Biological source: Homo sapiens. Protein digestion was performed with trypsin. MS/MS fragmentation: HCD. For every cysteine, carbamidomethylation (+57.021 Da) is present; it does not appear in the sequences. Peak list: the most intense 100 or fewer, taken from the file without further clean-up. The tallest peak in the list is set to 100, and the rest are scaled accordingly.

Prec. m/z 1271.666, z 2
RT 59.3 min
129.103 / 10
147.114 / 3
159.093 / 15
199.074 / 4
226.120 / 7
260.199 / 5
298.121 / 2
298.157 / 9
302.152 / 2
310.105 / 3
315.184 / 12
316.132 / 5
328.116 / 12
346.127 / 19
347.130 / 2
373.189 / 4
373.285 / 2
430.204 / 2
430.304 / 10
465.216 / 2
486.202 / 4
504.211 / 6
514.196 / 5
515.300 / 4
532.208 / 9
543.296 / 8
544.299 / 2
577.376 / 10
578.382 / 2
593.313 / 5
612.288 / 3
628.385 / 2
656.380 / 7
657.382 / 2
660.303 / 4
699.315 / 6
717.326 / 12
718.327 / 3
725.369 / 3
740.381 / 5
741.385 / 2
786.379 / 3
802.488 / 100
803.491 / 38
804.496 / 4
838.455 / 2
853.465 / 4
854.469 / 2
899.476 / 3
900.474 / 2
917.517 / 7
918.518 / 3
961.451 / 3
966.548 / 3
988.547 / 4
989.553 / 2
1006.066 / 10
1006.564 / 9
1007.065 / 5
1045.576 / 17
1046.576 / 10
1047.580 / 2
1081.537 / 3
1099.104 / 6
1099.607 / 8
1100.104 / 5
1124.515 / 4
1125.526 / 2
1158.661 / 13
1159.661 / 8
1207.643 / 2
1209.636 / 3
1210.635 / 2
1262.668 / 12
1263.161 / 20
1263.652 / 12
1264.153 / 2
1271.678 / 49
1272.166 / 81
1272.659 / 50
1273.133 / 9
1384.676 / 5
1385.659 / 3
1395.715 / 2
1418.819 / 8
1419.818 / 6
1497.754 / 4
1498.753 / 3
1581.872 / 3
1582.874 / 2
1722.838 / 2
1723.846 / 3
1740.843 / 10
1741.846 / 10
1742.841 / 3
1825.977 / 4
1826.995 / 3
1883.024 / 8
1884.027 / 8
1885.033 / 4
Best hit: ESEWKGPFYFILGADPQFGLIK
Certainty: very strong, 99%
Lower-ranked matches: none in contention
Mods: none
Formula: C124H176N26O32
Monoisotopic mass: 2541.2944 Da
Explained intensity: 68%
Organism: Homo sapiens
Neutral mass: 2541.317 Da
Stretches of unproven order: E1-E3, P7-F8, F10-I11, P16-Q17
Peaks accounted for: 129.103 (y(1)-H2O); 147.114 (y(1)); 159.093 (immonium W); 199.074 (b(2)-H2O); 226.120 (int(PQ)); 260.199 (y(2)); 298.121 (int(EW-H2O)); 302.152 (int(GPF)); 315.184 (int(WK)); 316.132 (int(EW)); 328.116 (b(3)-H2O); 346.127 (b(3)); 347.130 (b(3) iso1); 373.189 (int(PQF)); 373.285 (y(3)); 430.304 (y(4)); 465.216 (int(GPFY)); 504.211 (a(4)); 514.196 (b(4)-H2O); 532.208 (b(4)); 543.296 (int(PQFGL)); 544.299 (int(PQFGL) iso1); 577.376 (y(5)); 578.382 (y(5) iso1); 656.380 (int(PQFGLI)); 657.382 (int(PQFGLI) iso1); 660.303 (b(5)); 699.315 (b(6)-H2O); 717.326 (b(6)); 718.327 (b(6) iso1); 740.381 (b(12)-H2O^2); 802.488 (y(7)); 803.491 (y(7) iso1); 804.496 (y(7) iso2); 917.517 (y(8)); 918.518 (y(8) iso1); 961.451 (b(8)); 988.547 (y(9)); 989.553 (y(9) iso1); 1006.066 (y(18)^2); 1006.564 (y(18)^2 iso1); 1007.065 (y(18)^2 iso2); 1045.576 (y(10)); 1046.576 (y(10) iso1); 1047.580 (y(10) iso2); 1099.104 (y(19)^2); 1099.607 (y(19)^2 iso1); 1100.104 (y(19)^2 iso2); 1124.515 (b(9)); 1125.526 (b(9) iso1); 1158.661 (y(11)); 1159.661 (y(11) iso1); 1262.668 (parent-H2O^2); 1263.161 (parent-H2O^2 iso1); 1263.652 (parent-H2O^2 iso2); 1264.153 (parent-H2O^2 iso3); 1384.676 (b(11)); 1418.819 (y(13)); 1419.818 (y(13) iso1); 1497.754 (b(12)); 1498.753 (b(12) iso1); 1581.872 (y(14)); 1582.874 (y(14) iso1); 1722.838 (b(15)-H2O); 1723.846 (b(15)-H2O iso1); 1740.843 (b(15)); 1741.846 (b(15) iso1); 1742.841 (b(15) iso2); 1883.024 (y(17)); 1884.027 (y(17) iso1); 1885.033 (y(17) iso2)